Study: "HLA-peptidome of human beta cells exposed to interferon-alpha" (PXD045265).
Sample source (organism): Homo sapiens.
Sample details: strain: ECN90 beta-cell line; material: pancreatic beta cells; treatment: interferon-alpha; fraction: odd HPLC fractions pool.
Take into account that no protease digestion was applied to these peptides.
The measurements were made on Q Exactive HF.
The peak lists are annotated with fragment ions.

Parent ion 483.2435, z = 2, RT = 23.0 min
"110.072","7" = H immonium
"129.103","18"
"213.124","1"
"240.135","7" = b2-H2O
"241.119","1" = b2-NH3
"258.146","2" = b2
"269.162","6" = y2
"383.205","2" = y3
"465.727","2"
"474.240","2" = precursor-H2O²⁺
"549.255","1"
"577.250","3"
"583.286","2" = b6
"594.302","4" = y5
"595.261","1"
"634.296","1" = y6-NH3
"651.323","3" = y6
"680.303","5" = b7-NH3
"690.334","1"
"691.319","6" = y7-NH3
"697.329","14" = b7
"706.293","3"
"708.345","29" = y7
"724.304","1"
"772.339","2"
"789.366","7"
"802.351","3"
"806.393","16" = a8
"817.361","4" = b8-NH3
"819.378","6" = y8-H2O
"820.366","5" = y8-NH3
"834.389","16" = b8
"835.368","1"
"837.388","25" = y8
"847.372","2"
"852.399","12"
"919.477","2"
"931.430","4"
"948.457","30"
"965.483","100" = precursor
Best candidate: KEGGPNNHL (0.99)
Matched intensity: 73%
Cleavages seen: 7 of 8
Measured neutral mass: 964.472 Da